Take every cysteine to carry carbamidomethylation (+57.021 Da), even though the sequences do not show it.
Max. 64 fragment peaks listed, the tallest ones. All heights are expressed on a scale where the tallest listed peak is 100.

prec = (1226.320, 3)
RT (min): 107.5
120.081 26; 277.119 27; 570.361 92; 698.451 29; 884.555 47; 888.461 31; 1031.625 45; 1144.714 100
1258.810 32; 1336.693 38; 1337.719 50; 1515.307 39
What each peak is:
120.08 F immonium
277.12 int FE
570.36 y5
698.45 y6
884.56 y8
888.46 b9-H2O
1031.63 y9
1144.71 y10
1336.69 y24²⁺
Interpretation: TAFESIGVTVLDNNSQVVEDSDVIIFSVKPQVVK
How sure: 60%
Neutral mass: 3675.938 Da

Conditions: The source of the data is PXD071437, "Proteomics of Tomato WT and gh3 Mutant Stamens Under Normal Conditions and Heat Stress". Source species: Solanum lycopersicum. The sample: strain: Micro-Tom; material: stamens from 10 mm floral buds. The peptides result from digestion with trypsin. Acquisition instrument: Q Exactive.